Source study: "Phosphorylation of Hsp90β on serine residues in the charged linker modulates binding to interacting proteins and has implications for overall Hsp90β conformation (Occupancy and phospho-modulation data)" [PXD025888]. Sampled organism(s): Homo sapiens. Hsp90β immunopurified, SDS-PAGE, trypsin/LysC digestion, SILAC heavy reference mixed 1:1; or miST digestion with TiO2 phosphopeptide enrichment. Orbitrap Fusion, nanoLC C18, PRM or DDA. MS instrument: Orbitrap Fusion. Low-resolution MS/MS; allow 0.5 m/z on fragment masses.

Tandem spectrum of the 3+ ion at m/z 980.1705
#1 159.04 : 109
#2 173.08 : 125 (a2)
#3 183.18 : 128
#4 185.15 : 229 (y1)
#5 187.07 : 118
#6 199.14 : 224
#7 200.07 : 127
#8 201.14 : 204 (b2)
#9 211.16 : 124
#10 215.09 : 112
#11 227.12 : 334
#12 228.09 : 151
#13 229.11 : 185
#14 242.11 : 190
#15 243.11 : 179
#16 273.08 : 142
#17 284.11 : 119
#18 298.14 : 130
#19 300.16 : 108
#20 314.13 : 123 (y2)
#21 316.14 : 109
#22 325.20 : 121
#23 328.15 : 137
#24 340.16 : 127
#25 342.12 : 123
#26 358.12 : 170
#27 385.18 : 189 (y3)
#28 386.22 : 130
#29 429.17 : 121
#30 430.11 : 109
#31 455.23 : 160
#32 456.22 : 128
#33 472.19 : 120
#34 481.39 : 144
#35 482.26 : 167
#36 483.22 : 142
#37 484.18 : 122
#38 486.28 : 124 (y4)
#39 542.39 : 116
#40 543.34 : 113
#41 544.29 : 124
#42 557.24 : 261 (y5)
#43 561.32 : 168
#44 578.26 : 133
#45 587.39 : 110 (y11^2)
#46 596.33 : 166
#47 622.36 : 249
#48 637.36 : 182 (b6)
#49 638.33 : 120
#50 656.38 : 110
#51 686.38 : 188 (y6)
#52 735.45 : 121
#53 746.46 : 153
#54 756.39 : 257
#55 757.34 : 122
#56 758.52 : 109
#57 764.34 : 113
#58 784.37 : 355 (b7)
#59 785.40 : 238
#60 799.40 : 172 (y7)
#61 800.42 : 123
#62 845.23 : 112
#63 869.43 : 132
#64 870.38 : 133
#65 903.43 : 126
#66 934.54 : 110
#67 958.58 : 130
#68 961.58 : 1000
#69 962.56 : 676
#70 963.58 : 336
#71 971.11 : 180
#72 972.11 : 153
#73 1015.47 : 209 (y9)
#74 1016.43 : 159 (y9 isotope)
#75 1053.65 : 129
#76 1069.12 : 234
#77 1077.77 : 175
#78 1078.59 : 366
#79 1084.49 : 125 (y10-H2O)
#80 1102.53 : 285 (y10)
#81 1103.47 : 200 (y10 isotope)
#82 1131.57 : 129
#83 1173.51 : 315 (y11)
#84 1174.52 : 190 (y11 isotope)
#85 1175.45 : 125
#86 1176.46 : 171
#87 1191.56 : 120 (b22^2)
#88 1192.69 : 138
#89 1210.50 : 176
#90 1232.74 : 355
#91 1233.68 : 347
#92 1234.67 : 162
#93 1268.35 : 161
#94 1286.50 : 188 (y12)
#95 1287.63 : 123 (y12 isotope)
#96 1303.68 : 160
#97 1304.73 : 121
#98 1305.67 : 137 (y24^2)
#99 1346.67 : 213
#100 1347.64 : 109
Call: SLEPPLFPPDLFGELLASSELEATAER[Label:13C(6)15N(4)]
Est. probability: 99%
Mods: a heavy SILAC label on R27
Chemical formula: C127[13C]6H206N26[15N]4O44
Theoretical neutral mass: 2937.4887 Da
Precursor error: +0.3 ppm
Explained intensity: 24%
Neutral mass: 2937.490 Da
Order not fixed by the main ion series: S1-L2, P4-L6, P8-L15, S19-E20